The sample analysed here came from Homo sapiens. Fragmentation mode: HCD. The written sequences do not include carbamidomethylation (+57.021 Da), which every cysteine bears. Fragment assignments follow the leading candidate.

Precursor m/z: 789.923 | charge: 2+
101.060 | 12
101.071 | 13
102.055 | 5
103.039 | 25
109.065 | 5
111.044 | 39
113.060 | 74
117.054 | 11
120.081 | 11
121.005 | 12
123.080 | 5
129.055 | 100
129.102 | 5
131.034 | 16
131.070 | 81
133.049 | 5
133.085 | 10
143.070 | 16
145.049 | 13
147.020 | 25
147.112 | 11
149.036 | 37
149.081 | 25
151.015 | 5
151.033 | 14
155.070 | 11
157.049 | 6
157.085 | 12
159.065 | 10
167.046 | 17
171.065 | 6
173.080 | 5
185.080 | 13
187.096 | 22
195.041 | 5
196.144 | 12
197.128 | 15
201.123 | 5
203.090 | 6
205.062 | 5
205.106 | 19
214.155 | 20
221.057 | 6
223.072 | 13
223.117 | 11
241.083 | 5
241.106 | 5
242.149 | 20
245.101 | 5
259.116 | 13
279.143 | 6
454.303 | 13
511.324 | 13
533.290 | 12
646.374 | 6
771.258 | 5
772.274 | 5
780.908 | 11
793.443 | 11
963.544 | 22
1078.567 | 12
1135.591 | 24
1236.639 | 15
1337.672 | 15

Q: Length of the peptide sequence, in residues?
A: Residues: 15.

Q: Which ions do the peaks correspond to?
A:
ion	m/z
a_1	101.071
immonium E	102.055
immonium F	120.081
y_1-H2O	129.102
y_1	147.112
a_2	214.155
b_2	242.149
y_5	533.290
y_6	646.374
parent-H2O^2	780.908
y_7	793.443
y_9	963.544
y_10	1078.567
y_11	1135.591
y_12	1236.639
y_13	1337.672

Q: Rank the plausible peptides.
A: QLTTGN[+0.9840]GLFLSEGLK
Probability: 99%

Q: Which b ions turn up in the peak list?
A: b2.